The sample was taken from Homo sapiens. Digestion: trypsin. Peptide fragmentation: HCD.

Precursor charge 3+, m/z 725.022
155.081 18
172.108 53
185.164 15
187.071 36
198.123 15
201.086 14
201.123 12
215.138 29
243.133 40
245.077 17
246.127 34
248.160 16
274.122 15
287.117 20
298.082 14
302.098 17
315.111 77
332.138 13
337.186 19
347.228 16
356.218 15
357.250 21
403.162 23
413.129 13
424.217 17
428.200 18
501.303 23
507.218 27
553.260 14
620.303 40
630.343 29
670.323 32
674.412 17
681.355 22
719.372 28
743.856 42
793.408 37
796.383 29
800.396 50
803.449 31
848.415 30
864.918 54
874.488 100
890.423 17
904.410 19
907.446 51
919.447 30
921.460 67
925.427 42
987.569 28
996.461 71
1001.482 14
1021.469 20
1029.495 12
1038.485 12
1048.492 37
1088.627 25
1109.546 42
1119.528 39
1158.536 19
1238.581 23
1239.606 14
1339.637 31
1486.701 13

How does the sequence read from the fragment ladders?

Converting the precursor at m/z 725.022 (3+) to neutral mass gives 2172.044 Da.

y ions, from the C-terminus, starting at water plus a proton (19.018):
y(n) 424.217: +405.199 = an unresolved gap
y(n) 553.260: +129.043 = E
y(n) 681.355: +128.095 = K
y(n) 796.383: +115.028 = D
y(n) 925.427: +129.044 = E
y(n) 996.461: +71.034 = A
y(n) 1109.546: +113.085 = L/I
y(n) 1238.581: +129.035 = E
y(n) 1339.637: +101.056 = T
y(n) 1486.701: +147.064 = F
Remaining mass between the last y ion and MH+: 686.35 = an unresolved gap

In the b series, reading runs from the N-terminus and begins at a proton (1.007):
b1 172.108: +171.101 = K with the terminal +43.01
b2 332.138: +160.030 = C(+57.02)

Joining the ladders at b 332.138 and y 1486.701: 355.22 = an unresolved gap

Partial sequence: [Carbamyl]-KC[Carbamidomethyl](355.22 Da)FTELAEDKE(405.199 Da). Any L could be I.

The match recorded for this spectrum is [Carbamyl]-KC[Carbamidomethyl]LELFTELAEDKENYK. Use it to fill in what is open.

LEL accounts for the 355.22 gap (calc. 355.211).
NYK accounts for the 405.199 gap (calc. 405.201).
The whole peptide comes to 2172.041 Da, against 2172.044 measured.

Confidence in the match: 99%
Peak annotations: 424.217 = y3+; 553.260 = y4+; 681.355 = y5+; 796.383 = y6+; 925.427 = y7+; 996.461 = y8+; 1109.546 = y9+; 1238.581 = y10+; 1339.637 = y11+; 670.323 = y11++; 1486.701 = y12+; 743.856 = y12++; 800.396 = y13++; 864.918 = y14++; 921.460 = y15++; 1001.482 = y16++; 172.108 = b1+; 332.138 = b2+; 315.111 = b2-NH3+; 428.200 = b3-NH3+; 356.218 = int. LEL; 403.162 = int. C[Carbamidomethyl]LE